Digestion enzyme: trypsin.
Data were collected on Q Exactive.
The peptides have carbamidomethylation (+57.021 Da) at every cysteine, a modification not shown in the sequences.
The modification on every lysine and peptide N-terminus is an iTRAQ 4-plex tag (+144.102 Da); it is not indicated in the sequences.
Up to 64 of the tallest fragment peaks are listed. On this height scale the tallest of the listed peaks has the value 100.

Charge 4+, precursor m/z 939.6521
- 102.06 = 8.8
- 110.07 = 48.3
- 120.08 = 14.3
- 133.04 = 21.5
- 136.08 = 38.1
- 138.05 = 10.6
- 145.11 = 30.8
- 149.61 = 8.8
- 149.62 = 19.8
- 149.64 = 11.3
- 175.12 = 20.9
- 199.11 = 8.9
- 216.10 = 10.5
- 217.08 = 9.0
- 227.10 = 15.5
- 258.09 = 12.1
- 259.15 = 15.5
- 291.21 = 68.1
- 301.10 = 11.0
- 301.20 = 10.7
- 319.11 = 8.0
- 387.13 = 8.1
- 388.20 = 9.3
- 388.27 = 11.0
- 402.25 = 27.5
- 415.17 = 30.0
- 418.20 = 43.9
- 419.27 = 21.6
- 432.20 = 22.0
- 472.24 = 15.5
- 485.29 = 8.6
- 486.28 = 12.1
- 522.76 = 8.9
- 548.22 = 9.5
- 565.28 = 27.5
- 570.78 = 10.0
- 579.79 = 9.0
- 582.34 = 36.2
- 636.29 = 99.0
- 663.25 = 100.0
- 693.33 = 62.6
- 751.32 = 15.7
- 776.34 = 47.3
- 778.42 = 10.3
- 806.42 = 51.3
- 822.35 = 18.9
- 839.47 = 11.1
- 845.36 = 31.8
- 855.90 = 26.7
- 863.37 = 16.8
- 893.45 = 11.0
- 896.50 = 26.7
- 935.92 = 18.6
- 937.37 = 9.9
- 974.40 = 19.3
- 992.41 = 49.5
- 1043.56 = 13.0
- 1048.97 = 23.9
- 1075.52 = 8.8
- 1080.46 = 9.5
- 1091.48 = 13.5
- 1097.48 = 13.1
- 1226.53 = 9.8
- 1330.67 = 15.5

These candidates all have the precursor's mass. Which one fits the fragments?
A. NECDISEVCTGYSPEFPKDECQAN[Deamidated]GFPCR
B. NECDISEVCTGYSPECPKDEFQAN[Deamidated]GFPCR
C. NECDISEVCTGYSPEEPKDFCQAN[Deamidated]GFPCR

B, NECDISEVCTGYSPECPKDEFQAN[Deamidated]GFPCR. Matched fragment ions of the b and y series: 15 for A, 18 for B and 15 for C.

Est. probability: 0.99
Peak labels: 663.25 b4 | 636.29 y5 | 992.41 b7 | 776.34 b5 | 136.08 imm. Y | 845.36 b6-H2O | 145.11 tag ion | 415.17 y3-NH3 | 855.90 y13(2+) | 1048.97 y16(2+) | 432.20 y3 | 133.04 imm. C(cam) | 175.12 y1 | 974.40 b7-H2O | 822.35 y7 | 935.92 y14(2+) | 863.37 b6 | 751.32 y6 | 227.10 int(PE) | 259.15 b1 | 120.08 imm. F | 1091.48 b8 | 1097.48 y9 | 258.09 int(CP) | 301.10 int(CTG-H2O) | 1226.53 y10 | 548.22 b3 | 1080.46 y9-NH3 | 388.20 b2 | 217.08 int(SE) | 199.11 int(PE-CO) | 102.06 imm. E | 485.29 int(PKD) | 387.13 int(PEC) | 319.11 int(CTG)